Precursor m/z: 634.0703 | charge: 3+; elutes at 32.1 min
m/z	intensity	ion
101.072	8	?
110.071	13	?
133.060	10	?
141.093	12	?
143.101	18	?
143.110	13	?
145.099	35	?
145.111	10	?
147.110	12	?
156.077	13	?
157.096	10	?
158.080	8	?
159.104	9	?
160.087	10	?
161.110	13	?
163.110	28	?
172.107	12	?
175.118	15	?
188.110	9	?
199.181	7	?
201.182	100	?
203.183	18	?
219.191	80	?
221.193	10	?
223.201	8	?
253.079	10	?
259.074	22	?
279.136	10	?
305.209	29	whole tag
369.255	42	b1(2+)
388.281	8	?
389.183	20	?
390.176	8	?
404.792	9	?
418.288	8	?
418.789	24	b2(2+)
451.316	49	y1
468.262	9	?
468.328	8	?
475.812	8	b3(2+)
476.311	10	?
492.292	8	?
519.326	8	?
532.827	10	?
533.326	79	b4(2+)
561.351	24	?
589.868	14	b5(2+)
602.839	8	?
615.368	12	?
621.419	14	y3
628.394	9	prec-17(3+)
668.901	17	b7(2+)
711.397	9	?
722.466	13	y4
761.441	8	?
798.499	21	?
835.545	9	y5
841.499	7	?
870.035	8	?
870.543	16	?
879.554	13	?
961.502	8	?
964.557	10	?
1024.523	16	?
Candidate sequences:
- (+304.21)-K(+304.21)VNDLTGIK(+304.21) [confident]
Formula: C64[13C]21H150N21[15N]3O23
Calculated mass: 1899.1921 Da
Intensity explained: 28%
Bond coverage: 8 of 8
Precursor neutral mass: 1899.189 Da
Order taken from the database: none

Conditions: Species sampled: Penaeus vannamei. Recorded for this sample: material: hepatopancreas; treatment: white spot syndrome virus infection; time: 12 h post infection. The peptides come from proteins digested with trypsin. Which instrument? Q Exactive HF.